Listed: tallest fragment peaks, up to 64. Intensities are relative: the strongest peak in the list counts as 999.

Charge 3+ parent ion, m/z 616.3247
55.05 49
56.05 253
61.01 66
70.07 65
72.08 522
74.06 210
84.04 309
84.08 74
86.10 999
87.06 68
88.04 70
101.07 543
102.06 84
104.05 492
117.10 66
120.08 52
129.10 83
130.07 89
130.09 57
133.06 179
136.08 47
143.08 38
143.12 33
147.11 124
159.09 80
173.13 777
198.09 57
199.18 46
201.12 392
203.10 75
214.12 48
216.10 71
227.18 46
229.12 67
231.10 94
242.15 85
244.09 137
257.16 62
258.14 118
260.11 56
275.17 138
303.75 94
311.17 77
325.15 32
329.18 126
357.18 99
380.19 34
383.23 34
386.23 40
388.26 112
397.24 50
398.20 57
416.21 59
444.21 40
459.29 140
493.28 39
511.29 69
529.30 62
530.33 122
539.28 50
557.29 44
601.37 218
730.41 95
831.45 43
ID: SLQSLLDQMTEAAALQK (firm)
Formula: C78H135N21O28S | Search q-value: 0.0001 | Neutral mass: 1845.952 Da
Assigned peaks: y1++ 74.06, imm E-H2O 84.04, imm K-NH3 84.08, imm L/I 86.10, imm D 88.04, imm Q 101.07, imm E 102.06, imm M 104.05, y1-H2O 129.10, y1-NH3 130.09, int AA 143.08, y1 147.11, a2 173.13, int QS-H2O 198.09, int LL-CO 199.18, b2 201.12, int TE-CO 203.10, int AAA 214.12, int QS 216.10, int LL 227.18, int LD 229.12, int TE 231.10, int LQ 242.15, int DQ 244.09, y2-H2O 257.16, y2-NH3 258.14, int QM 260.11, y2 275.17, b3-H2O 311.17, b3 329.18, int LDQ 357.18, y3 388.26, b4-H2O 398.20, b4 416.21, y4 459.29, b5-H2O 511.29, b5 529.30, y5 530.33, y6 601.37, y7 730.41, y8 831.45

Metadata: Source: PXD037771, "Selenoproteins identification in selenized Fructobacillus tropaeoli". Species of origin: Fructobacillus tropaeoli. Conditions of this sample: strain: CRL 2034; material: cell-free extract; medium: MRSf; time: 24 h growth; extract: size-exclusion chromatography selenium peak fraction, trypsin digest. Proteolysis was carried out with trypsin. The spectra come from Q Exactive HF, and fragmentation was by HCD.